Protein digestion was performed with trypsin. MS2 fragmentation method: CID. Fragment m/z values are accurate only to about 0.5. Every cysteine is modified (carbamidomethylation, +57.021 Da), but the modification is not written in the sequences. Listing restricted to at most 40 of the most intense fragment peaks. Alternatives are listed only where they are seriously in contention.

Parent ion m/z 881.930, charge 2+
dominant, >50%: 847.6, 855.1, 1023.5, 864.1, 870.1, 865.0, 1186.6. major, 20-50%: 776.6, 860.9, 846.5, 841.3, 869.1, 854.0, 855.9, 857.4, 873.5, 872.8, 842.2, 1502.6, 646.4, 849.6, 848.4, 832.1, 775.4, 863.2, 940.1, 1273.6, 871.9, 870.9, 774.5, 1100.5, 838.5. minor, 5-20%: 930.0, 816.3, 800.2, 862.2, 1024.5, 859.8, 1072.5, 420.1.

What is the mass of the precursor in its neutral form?
It comes to 1761.845 Da, via (m/z − 1.00728) × 2.

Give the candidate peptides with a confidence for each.
IFDNSYFTELLSGEK
How sure: 99%
Lower-ranked matches: none close

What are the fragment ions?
{"420.1": "y4", "646.4": "y6", "775.4": "y7", "816.3": "y14-H2O(2+)", "872.8": "prec-H2O(2+)", "1023.5": "y9", "1024.5": "y9+i", "1100.5": "b9-NH3", "1186.6": "y10", "1273.6": "y11", "1502.6": "y13"}

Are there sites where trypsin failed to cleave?
Missed sites: 0.

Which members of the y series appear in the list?
y4, y6, y7, y9, y10, y11 and y13.

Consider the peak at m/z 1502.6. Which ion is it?
m/z: 1502.6 | Ion: y13 | Description: the last 13 residues (DNSYFTELLSGEK), charge 1+